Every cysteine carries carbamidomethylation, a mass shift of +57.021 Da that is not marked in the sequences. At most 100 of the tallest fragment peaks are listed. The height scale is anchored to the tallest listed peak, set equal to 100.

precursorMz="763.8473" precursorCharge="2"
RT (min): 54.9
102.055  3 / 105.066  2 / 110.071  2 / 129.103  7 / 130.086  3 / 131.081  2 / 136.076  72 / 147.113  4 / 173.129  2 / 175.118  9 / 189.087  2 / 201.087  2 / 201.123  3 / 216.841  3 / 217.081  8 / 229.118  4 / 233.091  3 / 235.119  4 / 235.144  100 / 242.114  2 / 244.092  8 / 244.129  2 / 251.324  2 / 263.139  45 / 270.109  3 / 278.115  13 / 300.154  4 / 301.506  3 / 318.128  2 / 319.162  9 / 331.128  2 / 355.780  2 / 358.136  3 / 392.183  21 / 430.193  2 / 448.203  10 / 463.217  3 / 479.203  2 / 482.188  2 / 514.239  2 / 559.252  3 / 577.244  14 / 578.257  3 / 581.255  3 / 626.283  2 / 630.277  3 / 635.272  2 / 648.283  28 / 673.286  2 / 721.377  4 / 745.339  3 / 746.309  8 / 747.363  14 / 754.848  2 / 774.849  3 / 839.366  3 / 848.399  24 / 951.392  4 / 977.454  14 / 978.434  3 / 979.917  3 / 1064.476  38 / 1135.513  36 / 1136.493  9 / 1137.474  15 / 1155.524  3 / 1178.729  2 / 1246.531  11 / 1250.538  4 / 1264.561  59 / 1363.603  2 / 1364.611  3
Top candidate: YVEASETVAEEGDK (very strong, 99%)
Monoisotopic mass: 1525.6784 Da | Explained intensity: 79% | Taxon: Gallus gallus | Measured neutral mass: 1525.680 Da | Order not fixed by the main ion series: G12-D13
Fragment assignments: {"a2": 235.14, "immonium Y": 136.08, "y12": 1264.56, "b2": 263.14, "y10": 1064.48, "y11": 1135.51, "y6": 648.28, "y8": 848.40, "b3": 392.18, "y9": 977.45, "y5": 577.24, "y7": 747.36, "y12-H2O": 1246.53, "y4": 448.20, "y3": 319.16, "SE internal": 217.08, "y1-H2O": 129.10, "VE internal": 229.12, "y1": 147.11, "VEA internal": 300.15, "immonium E": 102.06, "b4": 463.22, "y13 M+1": 1364.61, "TV internal": 201.12, "y11-H2O^2": 559.25, "y1-NH3": 130.09, "y6-H2O": 630.28, "precursor-H2O^2": 754.85, "EA internal": 201.09, "y13": 1363.60, "TV-CO internal": 173.13, "SET internal": 318.13, "y4-H2O": 430.19, "SE-CO internal": 189.09, "y2-H2O": 244.13}

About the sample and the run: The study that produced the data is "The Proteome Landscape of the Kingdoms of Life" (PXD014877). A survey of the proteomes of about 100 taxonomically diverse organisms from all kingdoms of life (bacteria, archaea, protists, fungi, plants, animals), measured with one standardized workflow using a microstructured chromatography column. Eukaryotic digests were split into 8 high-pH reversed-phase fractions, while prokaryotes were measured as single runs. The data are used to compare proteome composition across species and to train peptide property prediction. Experimental condition: organism: Gallus gallus; fraction: high-pH fraction 7. Cleavage enzyme: trypsin. MS instrument: Q Exactive | fragmentation: HCD.